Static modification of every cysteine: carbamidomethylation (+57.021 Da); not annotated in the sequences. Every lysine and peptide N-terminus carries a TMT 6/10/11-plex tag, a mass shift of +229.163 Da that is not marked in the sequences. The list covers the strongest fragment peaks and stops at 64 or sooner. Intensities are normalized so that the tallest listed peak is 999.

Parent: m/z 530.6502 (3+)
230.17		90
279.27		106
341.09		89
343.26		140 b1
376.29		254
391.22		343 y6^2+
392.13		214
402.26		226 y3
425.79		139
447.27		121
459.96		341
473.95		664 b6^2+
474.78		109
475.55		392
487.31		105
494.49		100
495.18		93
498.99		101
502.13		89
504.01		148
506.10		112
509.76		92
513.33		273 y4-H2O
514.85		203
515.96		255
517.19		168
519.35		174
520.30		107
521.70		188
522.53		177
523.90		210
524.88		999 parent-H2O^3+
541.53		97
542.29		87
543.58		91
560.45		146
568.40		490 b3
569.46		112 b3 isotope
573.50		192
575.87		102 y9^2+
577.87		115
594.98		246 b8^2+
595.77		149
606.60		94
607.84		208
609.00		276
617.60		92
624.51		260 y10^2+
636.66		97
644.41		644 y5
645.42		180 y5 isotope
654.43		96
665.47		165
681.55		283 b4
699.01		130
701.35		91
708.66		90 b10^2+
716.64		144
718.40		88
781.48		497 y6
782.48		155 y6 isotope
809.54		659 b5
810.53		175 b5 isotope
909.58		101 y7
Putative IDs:
* LPQLQHLELNR - very high
Mods: only the fixed ones
Chemical formula: C68[13C]4H121N20[15N]O19
Monoisotopic mass: 1588.9252 Da
Precursor mass error: +2.2 ppm
Intensity explained: 50%
Bonds covered: 8 of 10
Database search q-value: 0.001
Taxon: Homo sapiens
Measured neutral mass: 1588.929 Da
Residues the ladder does not order: L7-E8, L9-N10

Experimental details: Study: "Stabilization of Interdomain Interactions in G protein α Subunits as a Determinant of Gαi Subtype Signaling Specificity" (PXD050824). Sample: Homo sapiens. Peptides were produced with trypsin as the protease. Mass spectrometer: Orbitrap Fusion. Fragmentation method: CID. The fragment scans are low resolution (about ±0.5 m/z).